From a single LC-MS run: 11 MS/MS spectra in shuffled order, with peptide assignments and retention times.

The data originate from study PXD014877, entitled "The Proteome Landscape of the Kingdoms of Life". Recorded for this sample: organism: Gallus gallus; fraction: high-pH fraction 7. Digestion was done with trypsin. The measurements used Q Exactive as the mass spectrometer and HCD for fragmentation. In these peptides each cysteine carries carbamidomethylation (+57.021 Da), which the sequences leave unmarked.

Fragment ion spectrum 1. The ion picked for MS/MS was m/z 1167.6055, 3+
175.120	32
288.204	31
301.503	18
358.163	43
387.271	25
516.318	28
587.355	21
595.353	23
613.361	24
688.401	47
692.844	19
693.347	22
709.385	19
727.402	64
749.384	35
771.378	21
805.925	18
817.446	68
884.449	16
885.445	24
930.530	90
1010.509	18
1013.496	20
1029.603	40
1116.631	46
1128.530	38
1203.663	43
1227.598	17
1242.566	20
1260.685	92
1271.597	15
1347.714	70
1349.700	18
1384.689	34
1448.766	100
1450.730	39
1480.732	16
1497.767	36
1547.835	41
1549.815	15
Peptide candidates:
* LVEGTINPGETCLIIEDVVTSGSSVLETAEVLR | near certain
Fragment ions:
y1 175.120
y2 288.204
int. IED 358.163
y3 387.271
y4 516.318
y5 587.355
b6-H2O 595.353
b6 613.361
y6 688.401
b7-H2O 709.385
b7 727.402
y7 817.446
y8 930.530
b10 1010.509
y9 1029.603
y10 1116.631
y11 1203.663
y12 1260.685
b12 1271.597
y13 1347.714
b13 1384.689
y14 1448.766
b14-NH3 1480.732
b14 1497.767
y15 1547.835
Elution time: 176.1 minutes

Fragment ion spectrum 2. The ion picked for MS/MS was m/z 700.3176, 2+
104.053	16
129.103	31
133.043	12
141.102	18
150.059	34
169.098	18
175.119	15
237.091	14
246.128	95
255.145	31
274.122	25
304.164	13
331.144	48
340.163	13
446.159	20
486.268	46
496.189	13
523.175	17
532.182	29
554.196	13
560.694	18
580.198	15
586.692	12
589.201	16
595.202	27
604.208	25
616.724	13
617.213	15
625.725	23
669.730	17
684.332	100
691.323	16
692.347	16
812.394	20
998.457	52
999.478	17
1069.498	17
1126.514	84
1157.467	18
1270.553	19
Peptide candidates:
* CLGAGEQPGPEER | near certain
Fragment ions:
a1 133.043
y1 175.119
a2 246.128
b2 274.122
y2 304.164
b3 331.144
y6 684.332
y7 812.394
y9 998.457
y10 1069.498
y11 1126.514
Elution time: 47.1 minutes

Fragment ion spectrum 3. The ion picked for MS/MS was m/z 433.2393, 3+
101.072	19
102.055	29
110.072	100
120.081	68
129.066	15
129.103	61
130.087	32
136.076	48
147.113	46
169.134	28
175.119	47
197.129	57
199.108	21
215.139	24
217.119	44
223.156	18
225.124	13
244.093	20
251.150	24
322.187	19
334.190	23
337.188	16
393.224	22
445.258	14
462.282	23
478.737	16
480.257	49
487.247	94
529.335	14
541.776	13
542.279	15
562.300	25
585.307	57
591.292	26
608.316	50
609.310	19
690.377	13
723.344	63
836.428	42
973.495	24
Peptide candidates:
* KPVHLDQSAFR | near certain
Fragment ions:
immonium Q 101.072
immonium H 110.072
immonium F 120.081
int. PV-CO 169.134
y1 175.119
int. PV 197.129
int. HL-CO 223.156
int. DQ 244.093
int. HL 251.150
y2 322.187
int. PVH 334.190
b6-NH3(2+) 337.188
y3 393.224
b4-NH3 445.258
b4 462.282
y8-NH3(2+) 478.737
y4 480.257
y8(2+) 487.247
b10(2+) 562.300
y10(2+) 585.307
y5-NH3 591.292
y5 608.316
y6 723.344
y7 836.428
y8 973.495
Elution time: 55.9 minutes

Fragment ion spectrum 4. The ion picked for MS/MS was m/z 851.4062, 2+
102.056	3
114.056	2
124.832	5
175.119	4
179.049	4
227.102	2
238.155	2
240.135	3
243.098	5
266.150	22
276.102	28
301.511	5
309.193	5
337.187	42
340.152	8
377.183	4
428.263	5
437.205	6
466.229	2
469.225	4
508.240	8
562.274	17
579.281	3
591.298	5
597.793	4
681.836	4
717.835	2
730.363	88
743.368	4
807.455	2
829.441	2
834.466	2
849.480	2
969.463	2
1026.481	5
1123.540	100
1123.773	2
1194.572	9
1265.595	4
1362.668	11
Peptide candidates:
* (ac)-AEPPAAPGPEGEEGPVR | near certain
Fragment ions:
immonium E 102.056
b1 114.056
y1 175.119
int. EP 227.102
int. PAA 240.135
b2 243.098
int. PPA 266.150
int. PPAA 337.187
b3 340.152
y4 428.263
b4 437.205
b5 508.240
y11(2+) 562.274
b6 579.281
y12(2+) 597.793
y14(2+) 681.836
y15(2+) 730.363
y7 743.368
y9 969.463
y10 1026.481
y11 1123.540
y12 1194.572
y14 1362.668
Elution time: 86.5 minutes

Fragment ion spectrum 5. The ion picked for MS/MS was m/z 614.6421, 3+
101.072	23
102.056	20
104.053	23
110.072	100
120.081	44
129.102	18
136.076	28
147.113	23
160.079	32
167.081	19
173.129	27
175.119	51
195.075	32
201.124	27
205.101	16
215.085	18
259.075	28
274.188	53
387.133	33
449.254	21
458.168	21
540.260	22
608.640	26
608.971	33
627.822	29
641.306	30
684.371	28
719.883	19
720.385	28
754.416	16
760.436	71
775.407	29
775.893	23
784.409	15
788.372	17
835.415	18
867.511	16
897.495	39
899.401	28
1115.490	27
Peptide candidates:
* QM(ox)QALYGHHFPIEVR | near certain
Fragment ions:
a1 101.072
immonium E 102.056
immonium M 104.053
immonium H 110.072
immonium F 120.081
immonium Y 136.076
y1 175.119
b2-NH3 259.075
y2 274.188
b3-NH3 387.133
y7(2+) 449.254
b4-NH3 458.168
prec-H2O(3+) 608.640
prec-NH3(3+) 608.971
y10(2+) 627.822
y11(2+) 684.371
y12(2+) 719.883
y12(2+) iso1 720.385
y6 760.436
y13-NH3(2+) 775.407
y7 897.495
Elution time: 99.2 minutes

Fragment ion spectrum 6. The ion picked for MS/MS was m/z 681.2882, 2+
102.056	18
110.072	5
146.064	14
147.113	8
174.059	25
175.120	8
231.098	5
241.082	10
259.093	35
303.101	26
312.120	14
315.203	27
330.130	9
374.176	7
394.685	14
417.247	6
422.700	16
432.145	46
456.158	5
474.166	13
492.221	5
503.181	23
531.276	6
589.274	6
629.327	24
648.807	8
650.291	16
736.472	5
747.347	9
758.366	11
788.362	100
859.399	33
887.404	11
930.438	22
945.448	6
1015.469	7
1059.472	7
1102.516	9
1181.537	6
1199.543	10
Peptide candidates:
* (ac)-MEEAAPCSEPAK | near certain
Fragment ions:
immonium E 102.056
a1 146.064
y1 147.113
b1 174.059
int. EE-CO 231.098
int. EE-H2O 241.082
int. EE 259.093
b2 303.101
int. EEA-H2O 312.120
y3 315.203
int. EEA 330.130
y7(2+) 394.685
b3 432.145
int. PCSE 474.166
b4 503.181
y5 531.276
y7 788.362
y8 859.399
y9 930.438
y10 1059.472
Elution time: 65.5 minutes

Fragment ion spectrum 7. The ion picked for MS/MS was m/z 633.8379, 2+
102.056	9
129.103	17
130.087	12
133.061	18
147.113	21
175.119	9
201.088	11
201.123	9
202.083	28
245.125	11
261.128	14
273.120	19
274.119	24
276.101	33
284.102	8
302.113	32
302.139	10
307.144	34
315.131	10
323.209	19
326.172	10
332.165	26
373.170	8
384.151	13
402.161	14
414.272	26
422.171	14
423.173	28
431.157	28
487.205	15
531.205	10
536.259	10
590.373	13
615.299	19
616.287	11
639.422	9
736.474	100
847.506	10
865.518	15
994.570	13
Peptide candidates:
* SGGAEEPPKPAVK | near certain
Fragment ions:
immonium E 102.056
y1-H2O 129.103
y1-NH3 130.087
y1 147.113
b3 202.083
a4 245.125
b4 273.120
int. GGAE 315.131
int. PPK 323.209
b5-H2O 384.151
b5 402.161
y4 414.272
b6 531.205
y6 639.422
y7 736.474
y8-H2O 847.506
y8 865.518
Elution time: 37.7 minutes

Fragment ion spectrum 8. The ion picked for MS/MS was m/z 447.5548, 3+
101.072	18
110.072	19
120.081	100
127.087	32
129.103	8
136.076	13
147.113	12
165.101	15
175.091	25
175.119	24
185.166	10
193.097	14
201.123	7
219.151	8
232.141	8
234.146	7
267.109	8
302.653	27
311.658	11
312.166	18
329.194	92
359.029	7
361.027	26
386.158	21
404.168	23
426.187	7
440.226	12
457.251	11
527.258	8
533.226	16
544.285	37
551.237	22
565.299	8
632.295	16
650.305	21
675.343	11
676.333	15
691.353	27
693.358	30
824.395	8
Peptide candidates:
* EHHFVFSQPGR | near certain
Fragment ions:
immonium Q 101.072
immonium H 110.072
immonium F 120.081
y3(2+) 165.101
y1 175.119
y2 232.141
b2 267.109
y3-NH3 312.166
y3 329.194
b3-H2O 386.158
b3 404.168
y4-NH3 440.226
y4 457.251
y5-NH3 527.258
b4-H2O 533.226
y5 544.285
b4 551.237
b5-H2O 632.295
b5 650.305
y6 691.353
Elution time: 60.8 minutes

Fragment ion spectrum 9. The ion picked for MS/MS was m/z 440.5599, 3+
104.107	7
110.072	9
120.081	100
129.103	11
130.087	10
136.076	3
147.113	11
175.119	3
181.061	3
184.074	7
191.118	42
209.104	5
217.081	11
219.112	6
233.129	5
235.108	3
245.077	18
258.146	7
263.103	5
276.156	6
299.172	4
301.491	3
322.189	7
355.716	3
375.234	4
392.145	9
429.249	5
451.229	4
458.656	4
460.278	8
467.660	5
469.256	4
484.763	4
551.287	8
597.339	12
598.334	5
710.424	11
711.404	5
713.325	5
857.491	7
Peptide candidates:
* AFDEFLHAIEK | near certain
Fragment ions:
immonium H 110.072
immonium F 120.081
y1-H2O 129.103
y1-NH3 130.087
y1 147.113
a2 191.118
int. HA 209.104
int. DE-CO 217.081
b2 219.112
int. FD-CO 235.108
int. DE 245.077
y2-H2O 258.146
int. FD 263.103
y2 276.156
y5(2+) 299.172
int. LHA 322.189
y6(2+) 355.716
int. FDE 392.145
y7(2+) 429.249
int. HAIE 451.229
y4 460.278
int. FLHA 469.256
y8-H2O(2+) 484.763
y9(2+) 551.287
y5 597.339
y6 710.424
y7 857.491
Elution time: 142.4 minutes

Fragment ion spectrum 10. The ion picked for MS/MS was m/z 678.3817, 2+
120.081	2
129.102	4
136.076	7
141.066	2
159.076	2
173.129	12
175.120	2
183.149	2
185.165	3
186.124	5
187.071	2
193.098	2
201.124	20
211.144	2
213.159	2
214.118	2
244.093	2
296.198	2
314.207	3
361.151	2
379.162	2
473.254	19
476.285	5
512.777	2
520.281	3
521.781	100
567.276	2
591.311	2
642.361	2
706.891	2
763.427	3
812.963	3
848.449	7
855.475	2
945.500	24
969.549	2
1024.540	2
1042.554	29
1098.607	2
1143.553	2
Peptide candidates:
* SLLPPGSIDSLTR | near certain
Fragment ions:
a2 173.129
y1 175.120
int. LP-CO 183.149
b2 201.124
int. LP 211.144
b3-H2O 296.198
b3 314.207
y9(2+) 473.254
y4 476.285
y10-H2O(2+) 512.777
y10(2+) 521.781
int. PPGSID 567.276
y5 591.311
y8 848.449
y9 945.500
y10-H2O 1024.540
y10 1042.554
Elution time: 138.0 minutes

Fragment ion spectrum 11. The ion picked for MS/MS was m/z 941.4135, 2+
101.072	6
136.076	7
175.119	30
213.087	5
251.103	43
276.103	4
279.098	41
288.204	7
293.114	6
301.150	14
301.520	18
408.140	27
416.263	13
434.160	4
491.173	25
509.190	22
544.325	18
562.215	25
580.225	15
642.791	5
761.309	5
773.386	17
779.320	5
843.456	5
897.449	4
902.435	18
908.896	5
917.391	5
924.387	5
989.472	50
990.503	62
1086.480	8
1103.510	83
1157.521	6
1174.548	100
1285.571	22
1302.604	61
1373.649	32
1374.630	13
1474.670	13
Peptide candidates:
* DYETAQANSENDQQIR | near certain
Fragment ions:
immonium Q 101.072
immonium Y 136.076
y1 175.119
a2 251.103
b2 279.098
y2 288.204
int. YE 293.114
int. TAQ 301.150
b3 408.140
y3 416.263
b4-H2O 491.173
b4 509.190
y4 544.325
b5-H2O 562.215
b5 580.225
y11-H2O(2+) 642.791
b7-H2O 761.309
y6 773.386
b7 779.320
y7 902.435
y8 989.472
y9-NH3 1086.480
y9 1103.510
y10-NH3 1157.521
y10 1174.548
y11-NH3 1285.571
y11 1302.604
y12 1373.649
y13 1474.670
Elution time: 49.0 minutes